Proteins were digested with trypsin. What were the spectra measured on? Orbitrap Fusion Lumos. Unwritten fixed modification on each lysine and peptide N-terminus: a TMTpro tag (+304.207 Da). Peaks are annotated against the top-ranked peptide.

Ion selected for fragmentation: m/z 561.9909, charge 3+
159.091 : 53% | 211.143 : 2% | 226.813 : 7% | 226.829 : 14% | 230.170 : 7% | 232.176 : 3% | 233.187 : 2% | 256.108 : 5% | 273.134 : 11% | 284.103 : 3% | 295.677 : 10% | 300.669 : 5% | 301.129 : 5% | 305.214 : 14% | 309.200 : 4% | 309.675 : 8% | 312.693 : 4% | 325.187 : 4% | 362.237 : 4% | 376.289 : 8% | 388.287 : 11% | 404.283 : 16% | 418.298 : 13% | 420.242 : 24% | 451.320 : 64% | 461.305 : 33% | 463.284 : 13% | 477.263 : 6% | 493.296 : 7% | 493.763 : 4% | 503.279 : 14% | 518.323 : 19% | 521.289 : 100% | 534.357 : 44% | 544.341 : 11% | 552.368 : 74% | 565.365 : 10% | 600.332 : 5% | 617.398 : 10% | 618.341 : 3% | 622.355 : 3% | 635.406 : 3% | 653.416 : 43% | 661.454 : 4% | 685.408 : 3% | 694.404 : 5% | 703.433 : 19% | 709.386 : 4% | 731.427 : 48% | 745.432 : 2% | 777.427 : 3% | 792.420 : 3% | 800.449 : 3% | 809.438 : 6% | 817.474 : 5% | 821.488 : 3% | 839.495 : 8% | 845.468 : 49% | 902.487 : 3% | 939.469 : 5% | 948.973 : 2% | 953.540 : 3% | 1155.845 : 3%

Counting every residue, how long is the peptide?
A total of 9 residues.

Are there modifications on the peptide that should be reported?
No.

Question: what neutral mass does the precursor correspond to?
1682.951 Da. Working: subtract the proton mass 1.00728 from the m/z, then multiply by 3.

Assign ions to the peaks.
451.320 y(1) +K; 552.368 y(2) +T; 653.416 y(3) +T; 839.495 y(4) +W; 953.540 y(5) +N; 420.242 b(1) +D; 521.289 b(2) +T; 618.341 b(3) +P; 731.427 b(4) +I; 845.468 b(5) +N; 534.357 y(2)-18; 635.406 y(3)-18; 821.488 y(4)-18; 503.279 b(2)-18; 600.332 b(3)-18; 493.296 a(2); 703.433 a(4); 817.474 a(5); 211.143 internal PI; 273.134 internal NW-28; 301.129 internal NW; 325.187 internal PIN; 159.091 imm W; 305.214 cleaved tag

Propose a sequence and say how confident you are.
DTPINWTTK
Estimated probability: 99%

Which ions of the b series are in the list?
b1, b2, b3, b4 and b5.